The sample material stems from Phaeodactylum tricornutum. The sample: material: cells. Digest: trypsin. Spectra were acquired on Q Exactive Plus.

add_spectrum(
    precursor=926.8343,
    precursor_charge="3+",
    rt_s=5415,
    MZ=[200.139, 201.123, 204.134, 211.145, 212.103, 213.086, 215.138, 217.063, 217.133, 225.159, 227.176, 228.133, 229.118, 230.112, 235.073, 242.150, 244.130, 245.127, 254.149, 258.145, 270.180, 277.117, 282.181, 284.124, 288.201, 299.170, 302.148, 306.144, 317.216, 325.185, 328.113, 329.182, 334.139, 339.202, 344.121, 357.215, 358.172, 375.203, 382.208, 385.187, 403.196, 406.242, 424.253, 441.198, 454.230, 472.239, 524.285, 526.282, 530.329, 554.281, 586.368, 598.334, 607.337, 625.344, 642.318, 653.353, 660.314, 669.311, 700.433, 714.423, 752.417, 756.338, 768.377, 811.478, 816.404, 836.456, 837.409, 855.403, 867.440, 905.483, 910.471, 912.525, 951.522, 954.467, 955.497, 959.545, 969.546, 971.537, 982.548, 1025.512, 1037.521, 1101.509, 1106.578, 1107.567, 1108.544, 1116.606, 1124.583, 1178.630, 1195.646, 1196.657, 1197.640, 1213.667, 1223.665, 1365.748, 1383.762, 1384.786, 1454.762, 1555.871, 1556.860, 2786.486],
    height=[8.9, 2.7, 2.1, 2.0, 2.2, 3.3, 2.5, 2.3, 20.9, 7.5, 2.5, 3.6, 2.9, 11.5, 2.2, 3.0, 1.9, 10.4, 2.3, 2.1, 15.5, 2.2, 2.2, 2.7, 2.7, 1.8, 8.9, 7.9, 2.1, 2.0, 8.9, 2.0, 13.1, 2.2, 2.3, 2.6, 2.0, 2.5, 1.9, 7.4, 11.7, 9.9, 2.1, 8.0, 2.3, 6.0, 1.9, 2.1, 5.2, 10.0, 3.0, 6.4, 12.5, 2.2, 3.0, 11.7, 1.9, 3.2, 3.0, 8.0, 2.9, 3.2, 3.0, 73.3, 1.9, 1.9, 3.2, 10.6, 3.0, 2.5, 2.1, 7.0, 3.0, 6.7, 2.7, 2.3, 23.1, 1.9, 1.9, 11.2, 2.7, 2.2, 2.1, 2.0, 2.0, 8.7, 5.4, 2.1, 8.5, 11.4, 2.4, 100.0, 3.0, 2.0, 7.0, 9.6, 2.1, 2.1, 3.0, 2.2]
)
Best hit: GLVSDPDDLLVVTAGLPFGTPGAANIIR [probable]
PTMs: none; Molecular formula: C125H204N32O39; Precursor mass error: -5.5 ppm; Explained intensity: 74%; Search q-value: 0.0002; Residues the ladder does not order: G1-V3, P6-L10, T13-A14, G15-L16, G22-A23, A24-I26, I27-R28
Peak labels: y_2 +IR (288.201), y_5 +ANI (586.368), y_7 +GA (714.423), y_8 +P (811.478), y_8²⁺ (406.242), y_9 +T (912.525), y_10 +G (969.546), y_11 +F (1116.606), y_12 +P (1213.667), y_12²⁺ (607.337), y_14 +GL (1383.762), y_16 +TA (1555.871), b_3 +GLV (270.180), b_4 +S (357.215), b_5 +D (472.239), b_10 (1025.512), b_11 +V (1124.583), b_12 +V (1223.665), y_12-H2O (1195.646), y_12-H2O²⁺ (598.334), y_14-H2O (1365.748), b_4-H2O (339.202), b_5-H2O (454.230), b_11-H2O (1106.578), int NI-CO (200.139), int VT (201.123), int LP (211.145), int TAG-H2O (212.103), int DP (213.086), int PF-CO (217.133), int LL (227.176), int NI (228.133), int DL (229.118), int TAG (230.112), int AGL (242.150), int PF (245.127), int ANI (299.170), int PFG (302.148), int FGT (306.144), int DPD (328.113), int VTAG (329.182), int PFGT (403.196), int PDDL (441.198), int PGAANI (524.285), int PDDLL (554.281), int PDDLLV (653.353), y_12-H2O isotope (1196.657)